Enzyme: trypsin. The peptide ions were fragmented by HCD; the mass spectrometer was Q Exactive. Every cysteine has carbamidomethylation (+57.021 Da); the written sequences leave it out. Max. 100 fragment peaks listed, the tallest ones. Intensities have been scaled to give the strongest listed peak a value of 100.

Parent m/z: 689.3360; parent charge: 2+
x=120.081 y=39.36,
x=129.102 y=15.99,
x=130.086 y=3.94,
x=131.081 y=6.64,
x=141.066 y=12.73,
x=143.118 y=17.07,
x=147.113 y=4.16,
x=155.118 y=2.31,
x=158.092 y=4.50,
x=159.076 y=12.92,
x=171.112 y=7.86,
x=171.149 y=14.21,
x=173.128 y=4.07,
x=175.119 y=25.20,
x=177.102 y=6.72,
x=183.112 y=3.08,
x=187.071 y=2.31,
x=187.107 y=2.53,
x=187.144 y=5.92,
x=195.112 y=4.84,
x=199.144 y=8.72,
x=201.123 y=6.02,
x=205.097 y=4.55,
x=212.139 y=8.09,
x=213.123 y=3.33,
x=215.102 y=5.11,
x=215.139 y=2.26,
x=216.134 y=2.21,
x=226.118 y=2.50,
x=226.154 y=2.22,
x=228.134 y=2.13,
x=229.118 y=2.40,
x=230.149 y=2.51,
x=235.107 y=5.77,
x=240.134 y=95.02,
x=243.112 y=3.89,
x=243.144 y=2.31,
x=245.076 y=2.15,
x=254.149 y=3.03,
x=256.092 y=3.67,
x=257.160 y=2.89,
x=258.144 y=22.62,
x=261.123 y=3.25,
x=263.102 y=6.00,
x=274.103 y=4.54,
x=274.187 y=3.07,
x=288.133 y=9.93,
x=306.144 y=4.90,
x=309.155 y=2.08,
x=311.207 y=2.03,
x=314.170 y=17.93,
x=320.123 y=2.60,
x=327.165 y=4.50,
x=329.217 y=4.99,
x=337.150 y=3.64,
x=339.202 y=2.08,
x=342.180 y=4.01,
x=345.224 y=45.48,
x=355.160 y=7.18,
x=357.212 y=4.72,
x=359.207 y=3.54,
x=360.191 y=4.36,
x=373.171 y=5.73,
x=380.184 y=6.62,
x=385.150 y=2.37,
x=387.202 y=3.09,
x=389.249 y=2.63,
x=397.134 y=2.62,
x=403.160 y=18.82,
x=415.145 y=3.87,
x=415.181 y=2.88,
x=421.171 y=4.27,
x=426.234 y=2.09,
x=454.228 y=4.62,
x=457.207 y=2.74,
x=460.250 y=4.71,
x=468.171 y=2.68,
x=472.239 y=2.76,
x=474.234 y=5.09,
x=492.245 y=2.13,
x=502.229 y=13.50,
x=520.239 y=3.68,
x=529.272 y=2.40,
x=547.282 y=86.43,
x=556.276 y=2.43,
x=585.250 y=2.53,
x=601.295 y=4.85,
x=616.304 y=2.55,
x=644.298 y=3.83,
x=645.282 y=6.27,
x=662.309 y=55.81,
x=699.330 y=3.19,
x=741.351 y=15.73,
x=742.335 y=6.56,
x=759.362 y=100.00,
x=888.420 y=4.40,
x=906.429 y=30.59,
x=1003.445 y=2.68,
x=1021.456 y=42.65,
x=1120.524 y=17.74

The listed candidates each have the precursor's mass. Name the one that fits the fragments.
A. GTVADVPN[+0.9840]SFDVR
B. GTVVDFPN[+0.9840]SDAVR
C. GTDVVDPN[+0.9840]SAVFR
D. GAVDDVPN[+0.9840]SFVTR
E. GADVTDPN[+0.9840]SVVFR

Answer: B
Matched ions (b and y): 5 for A, 15 for B, 6 for C, 3 for D and 1 for E.

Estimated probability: 99%
Identified fragments: 759.362: y7, 240.134: b3-H2O, 547.282: y5, 662.309: y6, 345.224: y3, 1021.456: y9, 120.081: imm F, 906.429: y8, 175.119: y1, 258.144: b3, 314.170: int(VVD), 1120.524: y10, 143.118: int(AV-CO), 741.351: y7-H2O, 171.149: int(VV-CO), 502.229: y9-H2O++, 159.076: b2, 141.066: b2-H2O, 199.144: int(VV), 171.112: int(AV), 131.081: a2, 380.184: y7++, 742.335: y7-NH3, 645.282: y6-NH3, 201.123: int(TV), 263.102: int(DF), 235.107: int(DF-CO), 373.171: int(SDAV), 215.102: int(VD), 329.217: a4, 601.295: b6-H2O, 357.212: b4, 460.250: y4, 454.228: b5-H2O, 274.103: int(SDA), 158.092: y1-NH3, 888.420: y8-H2O, 173.128: int(TV-CO), 415.145: int(PN[+0.9840]SD), 644.298: y6-H2O, 256.092: int(SDA-H2O), 183.112: int(TV-H2O), 274.187: y2, 257.160: y2-NH3, 472.239: b5, 1003.445: y9-H2O, 187.107: int(VD-CO), 585.250: int(PN[+0.9840]SDAV), 230.149: a3, 529.272: y5-H2O, 187.071: int(DA), 339.202: b4-H2O